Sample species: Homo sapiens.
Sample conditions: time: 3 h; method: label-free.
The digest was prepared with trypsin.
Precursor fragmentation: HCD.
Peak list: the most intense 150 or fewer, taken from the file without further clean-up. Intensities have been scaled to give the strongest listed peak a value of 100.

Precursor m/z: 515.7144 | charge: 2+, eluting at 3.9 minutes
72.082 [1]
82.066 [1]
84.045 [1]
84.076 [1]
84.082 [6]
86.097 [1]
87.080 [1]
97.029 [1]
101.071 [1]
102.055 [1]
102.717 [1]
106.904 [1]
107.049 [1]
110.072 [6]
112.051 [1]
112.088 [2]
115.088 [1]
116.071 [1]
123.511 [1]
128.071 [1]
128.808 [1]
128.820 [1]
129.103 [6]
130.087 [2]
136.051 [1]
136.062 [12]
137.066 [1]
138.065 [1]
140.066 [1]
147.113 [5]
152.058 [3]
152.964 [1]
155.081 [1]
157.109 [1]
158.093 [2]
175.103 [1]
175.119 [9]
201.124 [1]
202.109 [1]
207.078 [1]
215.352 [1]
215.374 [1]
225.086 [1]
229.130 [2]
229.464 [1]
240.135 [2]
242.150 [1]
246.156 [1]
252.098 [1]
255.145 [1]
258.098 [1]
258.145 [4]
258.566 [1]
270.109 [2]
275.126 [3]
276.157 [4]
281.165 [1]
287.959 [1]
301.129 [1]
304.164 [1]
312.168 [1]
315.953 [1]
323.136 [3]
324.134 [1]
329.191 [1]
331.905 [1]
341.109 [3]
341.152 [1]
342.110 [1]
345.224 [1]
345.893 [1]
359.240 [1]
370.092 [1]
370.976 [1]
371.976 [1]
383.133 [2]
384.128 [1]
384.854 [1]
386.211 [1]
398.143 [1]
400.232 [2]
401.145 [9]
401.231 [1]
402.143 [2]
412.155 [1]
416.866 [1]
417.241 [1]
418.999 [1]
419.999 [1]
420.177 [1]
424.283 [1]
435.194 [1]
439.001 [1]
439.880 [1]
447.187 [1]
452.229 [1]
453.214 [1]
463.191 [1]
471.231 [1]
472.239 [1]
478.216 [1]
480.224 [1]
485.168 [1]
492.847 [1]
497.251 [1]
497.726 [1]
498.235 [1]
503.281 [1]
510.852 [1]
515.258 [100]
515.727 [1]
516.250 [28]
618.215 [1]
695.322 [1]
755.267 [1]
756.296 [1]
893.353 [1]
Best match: HHYDSDEK
Confidence: 0.98
Modified residues: none | Chemical formula: C43H59N13O17 | Calculated mass: 1029.4152 Da | Mass error: -0.9 ppm | Backbone bonds with an ion: 5 of 7 | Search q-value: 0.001 | Protein match: ATP-dependent RNA helicase DDX50 (DDX50, Q9BQ39) | Protein's organism: Homo sapiens | Observed mass: 1029.414 Da
Peaks accounted for: 84.045 [imm(E-H2O)]; 84.082 [imm(K-NH3)]; 102.055 [imm(E)]; 110.072 [imm(H)]; 129.103 [y1-H2O]; 130.087 [y1-NH3]; 147.113 [y1]; 258.145 [y2-H2O]; 275.126 [b2]; 276.157 [y2]; 420.177 [b3-H2O]; 447.187 [y7^2]; 478.216 [y4]